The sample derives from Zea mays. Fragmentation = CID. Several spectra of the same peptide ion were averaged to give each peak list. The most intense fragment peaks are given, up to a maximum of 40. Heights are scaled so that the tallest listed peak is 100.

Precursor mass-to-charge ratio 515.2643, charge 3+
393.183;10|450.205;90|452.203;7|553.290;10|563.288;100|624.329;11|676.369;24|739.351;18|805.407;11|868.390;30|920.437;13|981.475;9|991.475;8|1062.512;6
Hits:
1) VDLGPAADEIIGSMR (very strong)
Modifications: none
Calculated monoisotopic mass: 1542.7712 Da
Share of listed intensity explained: 100%
Fragment ions: 393.183 -> y3; 450.205 -> y4; 563.288 -> y5; 676.369 -> y6; 805.407 -> y7; 920.437 -> y8; 991.475 -> y9; 1062.512 -> y10; 553.290 -> b6; 624.329 -> b7; 739.351 -> b8; 868.390 -> b9; 981.475 -> b10; 452.203 -> y8-NH3(2+)